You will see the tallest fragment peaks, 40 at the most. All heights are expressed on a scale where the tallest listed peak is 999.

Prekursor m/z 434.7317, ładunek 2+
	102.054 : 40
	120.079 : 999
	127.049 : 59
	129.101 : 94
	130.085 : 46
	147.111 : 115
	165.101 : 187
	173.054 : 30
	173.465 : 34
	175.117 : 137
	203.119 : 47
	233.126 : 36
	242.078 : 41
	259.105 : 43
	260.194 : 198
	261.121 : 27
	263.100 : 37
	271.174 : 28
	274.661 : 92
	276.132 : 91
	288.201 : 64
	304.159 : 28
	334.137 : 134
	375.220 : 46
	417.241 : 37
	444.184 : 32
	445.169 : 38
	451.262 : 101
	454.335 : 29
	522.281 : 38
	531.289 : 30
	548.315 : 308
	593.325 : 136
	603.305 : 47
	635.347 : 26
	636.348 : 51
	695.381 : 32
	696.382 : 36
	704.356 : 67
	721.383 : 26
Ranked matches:
  FQAFDIK, probability 98%
Chemical formula: C42H61N9O11
Share of listed intensity explained: 55%
Backbone bonds with an ion: 5 of 6
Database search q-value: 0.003
Protein match: Lysosome-associated membrane glyco 1-like protein (ROHU_024028, A0A498MJC7)
Protein positions: 282-288
Taxon: Labeo rohita
Observed mass: 867.449 Da
Order not shown by the fragments: A3-F4
Marked peaks: {"147.111": "y1", "260.194": "y2", "375.220": "y3", "593.325": "y5", "721.383": "y6", "276.132": "b2", "129.101": "y1-H2O", "130.085": "y1-NH3", "704.356": "y6-NH3", "259.105": "b2-NH3", "263.100": "internal FD", "334.137": "internal AFD", "120.079": "immonium F"}

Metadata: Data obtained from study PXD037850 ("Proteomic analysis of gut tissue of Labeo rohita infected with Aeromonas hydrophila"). The sample is from Labeo rohita. Conditions of this sample: material: intestine tissue; treatment: vehicle (PBS injection); time: 48 hours post infection. Digestion was done with trypsin. The mass spectrometer used was Orbitrap Fusion, with HCD as the fragmentation method.